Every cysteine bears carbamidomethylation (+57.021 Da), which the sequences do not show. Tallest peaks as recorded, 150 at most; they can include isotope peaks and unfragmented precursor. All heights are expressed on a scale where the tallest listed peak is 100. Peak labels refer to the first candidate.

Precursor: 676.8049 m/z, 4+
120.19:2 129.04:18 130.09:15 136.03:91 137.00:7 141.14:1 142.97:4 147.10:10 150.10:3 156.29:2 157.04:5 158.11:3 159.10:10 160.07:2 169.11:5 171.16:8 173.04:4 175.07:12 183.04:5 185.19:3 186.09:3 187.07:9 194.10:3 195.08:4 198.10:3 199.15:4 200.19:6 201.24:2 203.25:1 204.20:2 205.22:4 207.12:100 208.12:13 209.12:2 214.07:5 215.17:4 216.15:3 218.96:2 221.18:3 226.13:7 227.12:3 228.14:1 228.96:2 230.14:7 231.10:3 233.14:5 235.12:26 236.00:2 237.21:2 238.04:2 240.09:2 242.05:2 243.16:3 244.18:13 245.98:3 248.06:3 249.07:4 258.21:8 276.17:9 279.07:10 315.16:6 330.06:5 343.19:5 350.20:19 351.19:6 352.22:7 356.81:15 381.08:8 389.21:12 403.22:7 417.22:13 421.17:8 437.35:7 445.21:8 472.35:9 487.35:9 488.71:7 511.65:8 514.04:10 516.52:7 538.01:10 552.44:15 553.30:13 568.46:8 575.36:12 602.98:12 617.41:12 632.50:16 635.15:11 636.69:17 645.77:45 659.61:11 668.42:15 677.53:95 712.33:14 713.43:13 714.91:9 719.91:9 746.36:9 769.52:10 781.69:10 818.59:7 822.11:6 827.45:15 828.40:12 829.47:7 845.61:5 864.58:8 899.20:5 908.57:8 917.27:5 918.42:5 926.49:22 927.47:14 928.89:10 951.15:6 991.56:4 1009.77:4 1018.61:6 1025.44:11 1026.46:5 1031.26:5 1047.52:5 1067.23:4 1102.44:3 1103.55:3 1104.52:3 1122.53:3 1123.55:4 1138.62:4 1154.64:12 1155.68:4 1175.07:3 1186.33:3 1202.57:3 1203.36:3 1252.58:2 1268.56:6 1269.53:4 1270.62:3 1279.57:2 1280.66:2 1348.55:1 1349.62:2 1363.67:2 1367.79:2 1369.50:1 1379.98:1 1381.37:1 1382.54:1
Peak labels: y1-H2O at 129.04; immonium Y at 136.03; y1 at 147.10; a2 at 207.12; b2 at 235.12; y2-H2O at 258.21; y2 at 276.17; b3 at 350.20; b3 isotope at 351.19; y6++ at 356.81; y3 at 389.21; b4-H2O at 403.22; b4 at 421.17; y4-NH3 at 487.35; y5 at 575.36; y17+++ at 636.69; y6 at 712.33; y13++ at 719.91; y15++ at 822.11; y7 at 827.45; y8 at 926.49; y8 isotope at 927.47; y9 at 1025.44; y9 isotope at 1026.46; y10 at 1154.64; y10 isotope at 1155.68; y11 at 1268.56; y11 isotope at 1269.53; y12 at 1367.79
Top hit: AYDAQTM(+15.99)HQM(+15.99)GAVNEVVDHADLEK - almost certain
Mods: oxidation on M7 and oxidation on M10
Monoisotopic mass: 2703.1905 Da
Mass error: +0.0 ppm
Intensity explained: 38%
Backbone bonds with an ion: 17 of 23
Observed mass: 2703.190 Da

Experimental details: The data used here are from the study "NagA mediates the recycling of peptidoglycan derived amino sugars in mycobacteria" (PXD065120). The sample material stems from Mycolicibacterium smegmatis. Conditions of this sample: material: whole cells; medium: Middlebrook 7H9; time: mid-exponential phase (OD600 0.8); genotype: nagA deletion mutant. Peptides were generated by digestion with trypsin. Instrument: Orbitrap Fusion. Expect fragment mass errors of up to 0.5 m/z.